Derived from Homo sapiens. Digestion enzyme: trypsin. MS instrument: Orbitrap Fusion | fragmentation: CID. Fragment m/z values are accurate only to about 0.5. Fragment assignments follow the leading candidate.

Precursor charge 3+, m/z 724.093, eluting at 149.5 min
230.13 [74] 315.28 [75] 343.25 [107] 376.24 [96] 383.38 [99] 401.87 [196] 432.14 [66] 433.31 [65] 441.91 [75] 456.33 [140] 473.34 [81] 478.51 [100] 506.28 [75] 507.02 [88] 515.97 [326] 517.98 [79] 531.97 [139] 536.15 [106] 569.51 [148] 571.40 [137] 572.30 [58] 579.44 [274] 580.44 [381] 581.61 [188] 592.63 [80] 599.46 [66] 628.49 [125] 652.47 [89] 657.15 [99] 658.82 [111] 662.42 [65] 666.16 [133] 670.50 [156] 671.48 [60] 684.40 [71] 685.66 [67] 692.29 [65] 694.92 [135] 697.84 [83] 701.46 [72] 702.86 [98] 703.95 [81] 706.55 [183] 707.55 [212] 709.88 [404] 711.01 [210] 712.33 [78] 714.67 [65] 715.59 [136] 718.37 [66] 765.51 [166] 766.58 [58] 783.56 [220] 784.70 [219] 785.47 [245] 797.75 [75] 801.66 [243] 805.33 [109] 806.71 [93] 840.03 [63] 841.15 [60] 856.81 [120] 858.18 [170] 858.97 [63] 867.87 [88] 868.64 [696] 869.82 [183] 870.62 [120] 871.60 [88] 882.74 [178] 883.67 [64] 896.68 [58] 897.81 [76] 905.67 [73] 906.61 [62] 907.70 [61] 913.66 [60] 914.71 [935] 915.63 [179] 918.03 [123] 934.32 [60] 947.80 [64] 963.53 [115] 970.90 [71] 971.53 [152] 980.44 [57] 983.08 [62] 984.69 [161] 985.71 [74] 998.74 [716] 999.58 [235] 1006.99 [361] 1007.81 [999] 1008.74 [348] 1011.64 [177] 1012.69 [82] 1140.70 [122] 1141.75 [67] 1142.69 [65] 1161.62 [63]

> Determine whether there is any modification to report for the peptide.
Yes. The peptide carries the following: a TMT 6/10/11-plex tag on the N-terminus.

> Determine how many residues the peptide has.
Length: 16 residues.

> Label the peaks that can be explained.
a(1)+ 315.28, b(1)+ 343.25, y(6)++ 401.87, y(3)+ 432.14, b(2)+ 456.33, y(8)++ 515.97, b(3)+ 569.51, y(9)++ 580.44, b(4)-H2O+ 652.47, b(4)+ 670.50, b(4)+ isotope 671.48, y(5)-NH3+ 684.40, y(5)+ 701.46, b(5)-H2O+ 765.51, b(5)-H2O+ isotope 766.58, b(5)+ 783.56, y(6)-NH3+ 785.47, y(13)++ 801.66, y(14)++ 858.18, b(6)+ 882.74, b(6)+ isotope 883.67, y(15)++ 914.71, b(14)++ 934.32, b(15)++ 998.74, b(7)+ 1011.64, b(7)+ isotope 1012.69, b(8)+ 1140.70, b(8)+ isotope 1141.75

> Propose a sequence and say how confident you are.
(tmt)-ILITIVEEVETLRQER
Est. probability: 0.99

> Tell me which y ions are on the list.
y3, y5, y6, y8, y9, y13, y14 and y15.

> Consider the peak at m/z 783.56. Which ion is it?
Identity of m/z 783.56: b(5)+ - the first 5 residues (ILITI), charge 1+.

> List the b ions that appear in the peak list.
b1, b2, b3, b4, b5, b6, b7, b8, b14 and b15.